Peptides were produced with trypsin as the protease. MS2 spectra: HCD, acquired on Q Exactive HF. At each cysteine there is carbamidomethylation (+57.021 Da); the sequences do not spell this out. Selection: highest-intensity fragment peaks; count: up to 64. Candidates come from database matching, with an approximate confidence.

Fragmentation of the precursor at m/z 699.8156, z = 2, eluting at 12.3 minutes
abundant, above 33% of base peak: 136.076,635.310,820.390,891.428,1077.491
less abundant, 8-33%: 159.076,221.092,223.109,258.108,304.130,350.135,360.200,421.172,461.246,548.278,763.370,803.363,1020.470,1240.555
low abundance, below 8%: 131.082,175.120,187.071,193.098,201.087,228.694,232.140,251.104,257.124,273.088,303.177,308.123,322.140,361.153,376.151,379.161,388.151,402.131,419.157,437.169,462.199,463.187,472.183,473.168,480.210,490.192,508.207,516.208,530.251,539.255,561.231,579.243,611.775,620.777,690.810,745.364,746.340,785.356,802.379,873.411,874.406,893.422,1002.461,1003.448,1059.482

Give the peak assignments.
{"a2": 131.082, "Imm-Y": 136.076, "b2": 159.076, "y1": 175.120, "internal GE": 187.071, "internal YG-CO": 193.098, "internal EA": 201.087, "internal YG": 221.092, "internal SY-CO": 223.109, "y2": 232.140, "internal SY": 251.104, "internal AGQ": 257.124, "internal GEA": 258.108, "y3": 303.177, "b3-H2O": 304.130, "internal SYG": 308.123, "b3": 322.140, "internal YGE": 350.135, "y4": 360.200, "b4-H2O": 361.153, "b4": 379.161, "internal YGEA": 421.172, "internal SYGE": 437.169, "y5": 461.246, "a5": 480.210, "b5-H2O": 490.192, "b5": 508.207, "y12^2": 539.255, "y6": 548.278, "b6-H2O": 561.231, "b6": 579.243, "y13-H2O^2": 611.775, "y13^2": 620.777, "y7": 635.310, "precursor-H2O^2": 690.810, "y8-H2O": 745.364, "y8-NH3": 746.340, "y8": 763.370, "y9-H2O": 802.379, "y9-NH3": 803.363, "y9": 820.390, "y10-H2O": 873.411, "y10-NH3": 874.406, "y10": 891.428, "y11-H2O": 1002.461, "y11-NH3": 1003.448, "y11": 1020.470, "y12-H2O": 1059.482, "y12": 1077.491, "y13": 1240.555}

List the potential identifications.
ASYGEAGQSSTGAGR (high)

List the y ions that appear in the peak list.
y1, y2, y3, y4, y5, y6, y7, y8, y9, y10, y11, y12 and y13.

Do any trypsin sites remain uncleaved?
None.